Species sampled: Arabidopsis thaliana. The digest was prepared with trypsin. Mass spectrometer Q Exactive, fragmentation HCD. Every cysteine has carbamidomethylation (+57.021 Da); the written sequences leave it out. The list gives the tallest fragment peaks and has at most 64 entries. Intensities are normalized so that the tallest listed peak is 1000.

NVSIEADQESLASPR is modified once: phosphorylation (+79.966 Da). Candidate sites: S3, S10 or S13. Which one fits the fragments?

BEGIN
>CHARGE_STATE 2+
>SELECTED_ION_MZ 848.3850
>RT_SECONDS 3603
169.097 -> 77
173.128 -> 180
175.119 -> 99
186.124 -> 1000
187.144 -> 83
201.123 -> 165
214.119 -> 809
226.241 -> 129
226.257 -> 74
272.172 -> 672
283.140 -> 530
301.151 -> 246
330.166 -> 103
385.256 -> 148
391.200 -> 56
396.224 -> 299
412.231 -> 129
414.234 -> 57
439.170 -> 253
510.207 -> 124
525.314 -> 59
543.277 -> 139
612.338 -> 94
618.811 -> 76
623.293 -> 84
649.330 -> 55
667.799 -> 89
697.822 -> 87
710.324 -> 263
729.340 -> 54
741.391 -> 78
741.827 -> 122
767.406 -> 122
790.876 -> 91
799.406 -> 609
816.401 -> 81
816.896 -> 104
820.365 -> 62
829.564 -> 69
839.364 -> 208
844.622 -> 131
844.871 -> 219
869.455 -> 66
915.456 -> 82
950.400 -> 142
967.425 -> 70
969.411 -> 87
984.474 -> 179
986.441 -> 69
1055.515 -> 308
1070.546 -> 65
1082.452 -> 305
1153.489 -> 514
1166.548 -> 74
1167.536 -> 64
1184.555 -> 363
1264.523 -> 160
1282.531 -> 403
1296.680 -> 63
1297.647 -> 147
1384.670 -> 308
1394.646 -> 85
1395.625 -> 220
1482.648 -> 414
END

The site turns out to be S13: NVSIEADQESLAS(+79.97)PR. The observation of y3 at 439.170, y4 at 510.207 and y5 at 623.293 is consistent with S13 and inconsistent with S10. Ion evidence (y9 at 1082.452, y10 at 1153.489 and y11 at 1282.531) fits S13, not S3.

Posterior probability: 99%
Explained peaks: 186.124 a2 | 214.119 b2 | 272.172 y2 | 283.140 b3-18 | 1153.489 y10 | 1482.648 y13 | 1282.531 y11 | 1184.555 y11-98 | 1055.515 y10-98 | 1384.670 y13-98 | 1082.452 y9 | 396.224 b4-18 | 710.324 y6 | 439.170 y3 | 301.151 b3 | 1395.625 y12 | 839.364 y7 | 173.128 SI-28 internal | 984.474 y9-98 | 201.123 SI internal | 1264.523 y11-18 | 1297.647 y12-98 | 950.400 y8-17 | 543.277 b5 | 412.231 y4-98 | 510.207 y4 | 741.827 y13^2+ | 330.166 SIE internal | 175.119 y1 | 969.411 b9-17 | 623.293 y5 | 741.391 y7-98 | 967.425 y8 | 986.441 b9 | 869.455 y8-98 | 525.314 y5-98 | 414.234 b4 | 729.340 b7